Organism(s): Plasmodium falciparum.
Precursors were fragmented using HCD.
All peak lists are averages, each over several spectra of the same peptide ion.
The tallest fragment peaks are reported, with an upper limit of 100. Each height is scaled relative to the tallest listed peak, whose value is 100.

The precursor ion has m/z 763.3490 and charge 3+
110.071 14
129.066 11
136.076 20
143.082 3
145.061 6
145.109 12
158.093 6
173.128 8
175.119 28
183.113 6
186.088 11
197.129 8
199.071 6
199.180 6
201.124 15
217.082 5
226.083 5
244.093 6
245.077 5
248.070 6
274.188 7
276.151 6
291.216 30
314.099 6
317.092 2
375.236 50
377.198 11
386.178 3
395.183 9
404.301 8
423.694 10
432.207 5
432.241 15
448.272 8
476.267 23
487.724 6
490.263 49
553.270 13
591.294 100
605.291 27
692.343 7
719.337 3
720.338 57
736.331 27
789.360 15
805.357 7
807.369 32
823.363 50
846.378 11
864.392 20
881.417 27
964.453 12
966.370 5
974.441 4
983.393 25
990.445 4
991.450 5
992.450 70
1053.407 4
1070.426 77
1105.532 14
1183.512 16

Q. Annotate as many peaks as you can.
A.
  175.119 y1
  274.188 y2
  375.236 y3
  490.263 y4
  605.291 y5
  736.331 y6
  823.363 y7
  983.393 y8
  1070.426 y9
  1183.512 y10
  276.151 b1
  377.198 b2
  476.267 b3
  591.294 b4
  720.338 b5
  807.369 b6
  864.392 b7
  992.450 b8
  1105.532 b9
  158.093 y1-NH3
  805.357 y7-H2O
  966.370 y8-NH3
  1053.407 y9-NH3
  789.360 b6-H2O
  846.378 b7-H2O
  974.441 b8-H2O
  448.272 a3
  692.343 a5
  964.453 a8
  145.061 int. SG
  173.128 int. TV-CO
  183.113 int. TV-H2O
  186.088 int. GQ
  199.071 int. ES-H2O
  201.124 int. TV
  217.082 int. ES
  245.077 int. DE
  248.070 int. SC(cam)
  145.109 tag ion

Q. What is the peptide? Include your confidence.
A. (itraq4)-MTVDESGQLISC(cam)SMDDTVR
Posterior probability: 99%
Other candidates: none in contention

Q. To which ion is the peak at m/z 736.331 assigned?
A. The peak at m/z 736.331 comes from y6, that is, the last 6 residues (MDDTVR), charge 1+.

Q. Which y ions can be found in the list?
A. y1, y2, y3, y4, y5, y6, y7, y8, y9 and y10.

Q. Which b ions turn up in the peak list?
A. b1, b2, b3, b4, b5, b6, b7, b8 and b9.